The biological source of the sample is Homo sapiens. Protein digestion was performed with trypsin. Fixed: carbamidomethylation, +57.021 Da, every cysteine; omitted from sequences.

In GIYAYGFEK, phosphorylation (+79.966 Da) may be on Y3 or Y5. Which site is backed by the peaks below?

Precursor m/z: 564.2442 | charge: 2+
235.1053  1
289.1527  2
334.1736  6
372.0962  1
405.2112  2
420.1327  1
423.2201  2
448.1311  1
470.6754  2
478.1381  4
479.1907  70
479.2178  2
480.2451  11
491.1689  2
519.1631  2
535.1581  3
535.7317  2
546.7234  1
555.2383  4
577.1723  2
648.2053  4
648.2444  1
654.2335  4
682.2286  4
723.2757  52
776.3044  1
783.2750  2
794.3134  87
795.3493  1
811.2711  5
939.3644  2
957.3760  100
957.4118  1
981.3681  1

The modification is assigned to Y5: GIYAY(ph)GFEK. Agreement with b3 at 334.1736, y5 at 723.2757 and y6 at 794.3134 is found for Y5 but not for Y3.

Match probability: 99%
Assigned peaks: 957.3760 = y7, 794.3134 = y6, 479.1907 = y7++, 723.2757 = y5, 480.2451 = y4, 334.1736 = b3, 555.2383 = prec-H2O++, 478.1381 = int YAY(ph), 535.1581 = int YAY(ph)G, 405.2112 = b4, 939.3644 = y7-H2O, 519.1631 = int AY(ph)GF, 577.1723 = int Y(ph)GFE, 423.2201 = y3, 470.6754 = y7-NH3++, 535.7317 = y8++, 372.0962 = int AY(ph)G, 776.3044 = y6-H2O, 648.2444 = b5, 981.3681 = b8, 235.1053 = int YA